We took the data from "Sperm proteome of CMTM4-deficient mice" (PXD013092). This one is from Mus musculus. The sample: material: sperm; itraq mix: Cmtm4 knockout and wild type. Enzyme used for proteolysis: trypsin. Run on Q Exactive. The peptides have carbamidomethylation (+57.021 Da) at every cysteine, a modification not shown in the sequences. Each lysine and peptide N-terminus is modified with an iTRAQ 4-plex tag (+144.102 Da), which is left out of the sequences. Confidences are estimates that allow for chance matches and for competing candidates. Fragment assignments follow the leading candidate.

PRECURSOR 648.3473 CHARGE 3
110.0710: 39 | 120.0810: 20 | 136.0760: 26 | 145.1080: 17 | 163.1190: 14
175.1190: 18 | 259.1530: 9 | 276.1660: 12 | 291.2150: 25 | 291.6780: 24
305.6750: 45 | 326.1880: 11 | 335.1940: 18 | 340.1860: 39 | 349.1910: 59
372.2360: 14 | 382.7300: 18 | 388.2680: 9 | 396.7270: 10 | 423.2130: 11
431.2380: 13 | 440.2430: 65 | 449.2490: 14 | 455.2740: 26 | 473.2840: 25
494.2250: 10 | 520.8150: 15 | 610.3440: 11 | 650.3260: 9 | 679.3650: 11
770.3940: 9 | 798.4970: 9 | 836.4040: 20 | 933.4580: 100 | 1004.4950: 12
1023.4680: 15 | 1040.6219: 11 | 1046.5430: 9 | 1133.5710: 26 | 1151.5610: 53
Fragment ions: y7 = 933.4580 | b7-H2O++ = 440.2430 | b5++ = 349.1910 | b4++ = 305.6750 | imm(H) = 110.0710 | b5-H2O++ = 340.1860 | b3-H2O = 455.2740 | imm(Y) = 136.0760 | y9 = 1133.5710 | b3 = 473.2840 | y6 = 836.4040 | whole tag = 145.1080 | b7++ = 449.2490 | b2 = 372.2360 | b4 = 610.3440 | b5-H2O = 679.3650 | y4 = 494.2250 | b6-H2O++ = 396.7270 | y8 = 1046.5430 | y5 = 650.3260 | b1 = 259.1530
Call: NLTHSLSLPWRPNTY
Estimated probability: 0.99
Mods: only the fixed ones
Formula: C86[13C]3H135N24[15N]O24
Calculated mass: 1942.0183 Da
Matched intensity: 65%
Cleavages seen: 11 of 14
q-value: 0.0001
Protein: Tektin-3 (Tekt3, Q6X6Z7)
Protein's organism: Mus musculus
Precursor neutral mass: 1942.020 Da
Peptide ends: one end was not made by the enzyme
Order taken from the database: P12-Y15